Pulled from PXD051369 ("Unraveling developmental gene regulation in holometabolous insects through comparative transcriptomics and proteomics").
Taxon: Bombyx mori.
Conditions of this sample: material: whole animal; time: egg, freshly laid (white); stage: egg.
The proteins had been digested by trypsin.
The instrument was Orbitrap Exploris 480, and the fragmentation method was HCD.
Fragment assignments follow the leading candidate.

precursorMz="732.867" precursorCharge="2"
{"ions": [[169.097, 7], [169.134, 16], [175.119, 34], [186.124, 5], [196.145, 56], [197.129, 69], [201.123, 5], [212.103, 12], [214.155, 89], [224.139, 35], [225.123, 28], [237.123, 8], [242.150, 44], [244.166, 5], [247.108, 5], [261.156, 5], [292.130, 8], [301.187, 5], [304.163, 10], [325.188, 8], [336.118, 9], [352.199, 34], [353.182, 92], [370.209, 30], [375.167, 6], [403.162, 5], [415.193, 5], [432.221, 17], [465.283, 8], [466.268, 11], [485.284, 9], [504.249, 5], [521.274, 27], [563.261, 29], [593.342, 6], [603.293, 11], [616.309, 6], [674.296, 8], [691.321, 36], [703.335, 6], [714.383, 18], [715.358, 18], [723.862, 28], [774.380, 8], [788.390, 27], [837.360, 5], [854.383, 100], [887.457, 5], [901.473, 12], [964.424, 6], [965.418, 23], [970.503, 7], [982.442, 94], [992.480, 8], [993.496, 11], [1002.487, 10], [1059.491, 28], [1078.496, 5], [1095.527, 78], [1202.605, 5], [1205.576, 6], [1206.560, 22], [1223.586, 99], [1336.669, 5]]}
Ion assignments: 175.119 is y1 +R, 304.163 is y2 +E, 432.221 is y3 +Q, 563.261 is y4 +M, 691.321 is y5 +Q, 854.383 is y6 +Y, 982.442 is y7 +Q, 1095.527 is y8 +L, 1223.586 is y9 +Q, 1336.669 is y10 +I, 242.150 is b2 +QI, 370.209 is b3 +Q, 415.193 is y3-NH3, 674.296 is y5-NH3, 837.360 is y6-NH3, 964.424 is y7-H2O, 965.418 is y7-NH3, 1078.496 is y8-NH3, 1205.576 is y9-H2O, 1206.560 is y9-NH3, 603.293 is y9-H2O^2, 224.139 is b2-H2O, 225.123 is b2-NH3, 352.199 is b3-H2O, 353.182 is b3-NH3, 465.283 is b4-H2O, 466.268 is b4-NH3, 593.342 is b5-H2O, 214.155 is a2, 723.862 is p-H2O^2, 292.130 is internal-QY
Match: QIQLQYQMQER [99%]
Modified residues: none
Calculated mass: 1463.7191 Da
Protein: Plasminogen receptor (KT) (A0A8R1WK77)
Protein's organism: Bombyx mori
Neutral mass: 1463.719 Da
Order not shown by the fragments: none